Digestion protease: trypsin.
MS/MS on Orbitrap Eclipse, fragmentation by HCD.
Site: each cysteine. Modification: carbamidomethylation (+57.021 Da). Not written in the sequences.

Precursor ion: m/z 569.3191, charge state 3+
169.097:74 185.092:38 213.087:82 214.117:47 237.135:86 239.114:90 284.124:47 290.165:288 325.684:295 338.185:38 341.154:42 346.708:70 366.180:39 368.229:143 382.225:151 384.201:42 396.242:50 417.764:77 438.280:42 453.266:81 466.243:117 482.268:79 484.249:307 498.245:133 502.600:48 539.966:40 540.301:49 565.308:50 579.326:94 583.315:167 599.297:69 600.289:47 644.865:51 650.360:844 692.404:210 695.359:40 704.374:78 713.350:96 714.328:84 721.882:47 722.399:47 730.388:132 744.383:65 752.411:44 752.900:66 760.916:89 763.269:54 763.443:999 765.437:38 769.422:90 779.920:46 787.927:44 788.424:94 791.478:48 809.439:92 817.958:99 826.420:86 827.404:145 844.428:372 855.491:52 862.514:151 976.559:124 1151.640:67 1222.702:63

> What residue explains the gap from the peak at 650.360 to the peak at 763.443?
The residue matching the gap of 113.083 is leucine or isoleucine (L/I), residue mass 113.084.

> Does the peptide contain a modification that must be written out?
Negative.

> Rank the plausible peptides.
APIRPDIVNFVHTNL
Match probability: 99%
Next best: nothing close

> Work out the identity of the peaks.
b2 at 169.097 | int. PD-CO at 185.092 | int. PD at 213.087 | int. VN at 214.117 | int. VH at 237.135 | int. HT at 239.114 | b6++ at 325.684 | b7++ at 382.225 | int. FVH at 384.201 | b4 at 438.280 | y4-H2O at 466.243 | int. IRPD at 482.268 | y4 at 484.249 | int. NFVH at 498.245 | y5-H2O at 565.308 | int. PIRPD at 579.326 | y5 at 583.315 | b6 at 650.360 | int. PIRPDI at 692.404 | y12-NH3++ at 704.374 | y6-NH3 at 713.350 | b13-NH3++ at 722.399 | y6 at 730.388 | y13-NH3++ at 760.916 | b7 at 763.443 | y13++ at 769.422 | b14++ at 787.927 | y14-NH3++ at 809.439 | y14++ at 817.958 | y7-H2O at 826.420 | y7-NH3 at 827.404 | y7 at 844.428 | b8 at 862.514 | b9 at 976.559 | b11 at 1222.702

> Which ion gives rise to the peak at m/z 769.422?
m/z 769.422: y13++, the last 13 residues (IRPDIVNFVHTNL), charge 2+.

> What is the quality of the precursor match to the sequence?
By calculation the m/z is 569.3177, which means an error of +2.5 ppm.

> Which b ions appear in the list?
b2, b4, b6, b7, b8, b9, b11 and b14.